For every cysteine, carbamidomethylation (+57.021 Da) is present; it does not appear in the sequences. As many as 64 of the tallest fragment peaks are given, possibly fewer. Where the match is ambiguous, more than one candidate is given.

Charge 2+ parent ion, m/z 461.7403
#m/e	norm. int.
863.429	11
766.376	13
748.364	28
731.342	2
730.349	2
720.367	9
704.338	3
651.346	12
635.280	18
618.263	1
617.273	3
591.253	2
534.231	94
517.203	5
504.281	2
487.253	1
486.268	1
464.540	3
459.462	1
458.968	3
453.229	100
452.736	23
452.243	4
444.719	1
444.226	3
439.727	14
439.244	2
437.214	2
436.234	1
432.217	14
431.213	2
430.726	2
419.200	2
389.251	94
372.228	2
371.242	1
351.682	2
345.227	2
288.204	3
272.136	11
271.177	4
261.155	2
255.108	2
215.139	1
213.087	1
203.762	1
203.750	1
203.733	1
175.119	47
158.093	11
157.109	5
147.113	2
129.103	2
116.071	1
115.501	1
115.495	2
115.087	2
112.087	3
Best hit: RDFDTLR
Est. probability: 99%
Modified residues: none | Monoisotopic mass: 921.4668 Da | Precursor error: -0.8 ppm | Neutral mass: 921.466 Da | Order not shown by the fragments: none
Identified fragments: 112.087: imm. R-NH3, 157.109: y1-H2O, 158.093: y1-NH3, 175.119: y1, 215.139: internal TL, 255.108: b2-NH3, 271.177: y2-NH3, 272.136: b2, 288.204: y2, 371.242: y3-H2O, 372.228: y3-NH3, 389.251: y3, 419.200: b3, 452.736: precursor-H2O 2+, 453.229: precursor-NH3 2+, 486.268: y4-H2O, 487.253: y4-NH3, 504.281: y4, 517.203: b4-NH3, 534.231: b4, 617.273: b5-H2O, 635.280: b5, 651.346: y5, 720.367: a6, 730.349: b6-H2O, 731.342: b6-NH3, 748.364: b6, 766.376: y6

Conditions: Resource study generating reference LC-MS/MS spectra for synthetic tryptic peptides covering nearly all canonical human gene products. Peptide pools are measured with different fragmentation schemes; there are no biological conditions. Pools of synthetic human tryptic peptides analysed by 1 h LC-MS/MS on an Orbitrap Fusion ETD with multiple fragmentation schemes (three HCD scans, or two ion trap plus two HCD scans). Sample conditions: run type: standard. Fragmentation used: HCD. Material: synthetic peptides.